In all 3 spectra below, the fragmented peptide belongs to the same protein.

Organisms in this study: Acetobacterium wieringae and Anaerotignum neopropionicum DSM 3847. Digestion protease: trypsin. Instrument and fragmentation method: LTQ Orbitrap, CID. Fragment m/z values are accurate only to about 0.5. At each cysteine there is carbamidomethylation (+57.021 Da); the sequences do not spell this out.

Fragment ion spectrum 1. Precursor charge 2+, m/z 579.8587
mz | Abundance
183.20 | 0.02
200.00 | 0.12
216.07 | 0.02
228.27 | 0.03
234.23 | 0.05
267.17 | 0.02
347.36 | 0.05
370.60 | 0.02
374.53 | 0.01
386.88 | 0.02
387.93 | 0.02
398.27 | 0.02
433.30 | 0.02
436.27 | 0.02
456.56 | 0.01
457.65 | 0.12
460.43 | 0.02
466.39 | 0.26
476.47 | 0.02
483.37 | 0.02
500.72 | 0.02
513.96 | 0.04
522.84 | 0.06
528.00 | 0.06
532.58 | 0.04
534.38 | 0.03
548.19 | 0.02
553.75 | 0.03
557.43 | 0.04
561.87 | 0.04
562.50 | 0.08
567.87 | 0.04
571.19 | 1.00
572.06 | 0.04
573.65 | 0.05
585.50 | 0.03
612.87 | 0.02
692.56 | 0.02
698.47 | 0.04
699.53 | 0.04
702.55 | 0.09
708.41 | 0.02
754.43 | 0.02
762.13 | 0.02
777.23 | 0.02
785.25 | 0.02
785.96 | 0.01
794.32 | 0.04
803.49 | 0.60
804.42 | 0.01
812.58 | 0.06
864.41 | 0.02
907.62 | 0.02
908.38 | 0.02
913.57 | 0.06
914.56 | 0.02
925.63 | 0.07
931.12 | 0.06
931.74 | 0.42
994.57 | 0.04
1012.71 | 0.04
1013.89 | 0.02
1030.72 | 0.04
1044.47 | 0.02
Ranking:
* NIKTELILSK | 99%
Peaks accounted for: y2 = 234.23; y3 = 347.36; y4 = 460.43; y6 = 702.55; y7 = 803.49; y8 = 931.74; y8(2+) = 466.39; b2 = 228.27; b6 = 699.53; b7 = 812.58; b8 = 925.63; b9 = 1012.71; y8-H2O(2+) = 457.65; parent-H2O(2+) = 571.19; y7 13C = 804.42; b9 13C = 1013.89

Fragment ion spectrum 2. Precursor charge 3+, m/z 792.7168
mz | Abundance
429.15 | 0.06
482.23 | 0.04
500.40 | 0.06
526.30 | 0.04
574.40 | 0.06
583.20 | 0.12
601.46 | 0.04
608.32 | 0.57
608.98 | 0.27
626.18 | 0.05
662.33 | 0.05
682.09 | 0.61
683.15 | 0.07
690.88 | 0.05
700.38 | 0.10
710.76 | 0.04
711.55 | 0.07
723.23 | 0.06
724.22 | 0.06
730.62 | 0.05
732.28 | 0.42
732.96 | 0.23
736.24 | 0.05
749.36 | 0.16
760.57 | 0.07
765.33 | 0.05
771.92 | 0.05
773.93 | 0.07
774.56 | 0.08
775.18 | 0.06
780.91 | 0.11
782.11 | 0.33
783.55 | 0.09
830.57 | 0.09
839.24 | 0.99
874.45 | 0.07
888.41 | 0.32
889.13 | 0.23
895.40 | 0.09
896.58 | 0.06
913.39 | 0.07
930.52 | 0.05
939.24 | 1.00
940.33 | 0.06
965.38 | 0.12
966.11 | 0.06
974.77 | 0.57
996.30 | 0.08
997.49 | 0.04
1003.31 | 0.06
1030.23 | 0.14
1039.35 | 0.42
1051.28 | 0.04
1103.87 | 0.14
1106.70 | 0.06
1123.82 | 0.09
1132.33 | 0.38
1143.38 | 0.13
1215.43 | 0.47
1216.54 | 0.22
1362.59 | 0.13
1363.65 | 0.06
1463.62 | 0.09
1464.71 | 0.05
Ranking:
* IGEEATVNVTFPDEYHAENLK | 99%
Peaks accounted for: y5 = 574.40; y7 = 874.45; y8 = 1003.31; y10 = 1215.43; y10(2+) = 608.32; y11 = 1362.59; y11(2+) = 682.09; y12 = 1463.62; y12(2+) = 732.28; y13(2+) = 782.11; y14(2+) = 839.24; y15(2+) = 888.41; y16(2+) = 939.24; y17(2+) = 974.77; y18(2+) = 1039.35; y19(2+) = 1103.87; y20(2+) = 1132.33; b4 = 429.15; b7 = 700.38; b9 = 913.39; y17-H2O(2+) = 965.38; y18-H2O(2+) = 1030.23; b5-H2O = 482.23; b6-H2O = 583.20; b9-H2O = 895.40; b9-H2O 13C = 896.58; y10 13C = 1216.54; y11 13C = 1363.65; y12 13C = 1464.71

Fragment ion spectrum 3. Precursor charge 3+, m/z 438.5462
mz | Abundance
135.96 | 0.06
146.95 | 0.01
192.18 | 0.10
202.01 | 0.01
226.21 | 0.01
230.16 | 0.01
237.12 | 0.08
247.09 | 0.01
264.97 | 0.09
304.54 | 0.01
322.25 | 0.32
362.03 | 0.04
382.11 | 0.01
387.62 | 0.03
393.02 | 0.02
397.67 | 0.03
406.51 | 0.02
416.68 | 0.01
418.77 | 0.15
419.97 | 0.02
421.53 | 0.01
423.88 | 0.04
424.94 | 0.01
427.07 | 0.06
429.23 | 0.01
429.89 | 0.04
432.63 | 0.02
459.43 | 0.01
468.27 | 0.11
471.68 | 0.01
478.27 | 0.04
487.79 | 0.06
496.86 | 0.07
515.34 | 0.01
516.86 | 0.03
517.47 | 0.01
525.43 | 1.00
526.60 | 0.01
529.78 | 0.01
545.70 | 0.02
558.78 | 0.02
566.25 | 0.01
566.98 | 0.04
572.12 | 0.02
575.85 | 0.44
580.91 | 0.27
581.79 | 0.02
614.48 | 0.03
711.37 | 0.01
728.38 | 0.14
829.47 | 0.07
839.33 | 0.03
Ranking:
* YTNVNREDFR | 99%
Peaks accounted for: y2 = 322.25; y6(2+) = 418.77; y7(2+) = 468.27; y8(2+) = 525.43; y9(2+) = 575.85; b2 = 264.97; b4 = 478.27; b8(2+) = 496.86; y9-H2O(2+) = 566.98; b8-H2O(2+) = 487.79; a2 = 237.12

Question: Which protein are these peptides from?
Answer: Trigger factor (tig, A0A5D0WVK8, Acetobacterium wieringae).

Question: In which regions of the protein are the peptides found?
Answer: IGEEATVNVTFPDEYHAENLK (217-237), YTNVNREDFR (344-353), NIKTELILSK (363-372).

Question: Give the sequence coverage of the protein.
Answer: Of 439 residues, they cover 41 (9%).